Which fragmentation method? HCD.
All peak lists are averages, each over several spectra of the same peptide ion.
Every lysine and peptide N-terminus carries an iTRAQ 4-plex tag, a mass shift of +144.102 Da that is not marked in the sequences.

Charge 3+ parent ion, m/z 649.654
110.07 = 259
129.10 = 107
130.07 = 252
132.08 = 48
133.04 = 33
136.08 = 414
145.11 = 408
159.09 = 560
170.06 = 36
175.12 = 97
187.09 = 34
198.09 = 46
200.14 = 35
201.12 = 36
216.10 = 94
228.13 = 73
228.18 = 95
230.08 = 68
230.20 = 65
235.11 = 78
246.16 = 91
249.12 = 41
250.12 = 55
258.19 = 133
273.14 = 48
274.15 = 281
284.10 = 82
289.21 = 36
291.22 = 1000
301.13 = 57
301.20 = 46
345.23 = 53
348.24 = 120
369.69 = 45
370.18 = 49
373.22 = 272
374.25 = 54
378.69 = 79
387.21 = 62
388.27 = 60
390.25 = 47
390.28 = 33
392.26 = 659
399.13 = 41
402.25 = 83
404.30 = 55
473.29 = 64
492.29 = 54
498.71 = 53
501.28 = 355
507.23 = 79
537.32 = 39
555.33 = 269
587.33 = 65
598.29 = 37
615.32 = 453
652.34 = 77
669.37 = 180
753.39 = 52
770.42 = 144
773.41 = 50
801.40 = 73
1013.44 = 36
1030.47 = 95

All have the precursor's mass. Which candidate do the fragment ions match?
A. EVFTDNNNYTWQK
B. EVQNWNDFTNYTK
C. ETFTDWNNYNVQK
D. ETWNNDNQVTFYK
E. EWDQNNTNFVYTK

Answer: B
Looking at matched b and y ions, we get 3 for A, 11 for B, 2 for C, 2 for D and 4 for E.

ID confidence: 99%
Annotated peaks: 291.22 is y1, 392.26 is y2, 555.33 is y3, 669.37 is y4, 770.42 is y5, 274.15 is b1, 373.22 is b2, 501.28 is b3, 615.32 is b4, 801.40 is b5, 1030.47 is b7, 374.25 is y2-H2O, 537.32 is y3-H2O, 652.34 is y4-NH3, 753.39 is y5-NH3, 598.29 is b4-NH3, 1013.44 is b7-NH3, 246.16 is a1, 345.23 is a2, 473.29 is a3, 587.33 is a4, 773.41 is a5, 198.09 is TN-H2O internal, 200.14 is VQ-CO internal, 216.10 is TN internal, 228.13 is VQ internal, 230.08 is ND internal, 249.12 is FT internal, 273.14 is NW-CO internal, 301.13 is NW internal, 136.08 is imm(Y), 159.09 is imm(W), 145.11 is tag ion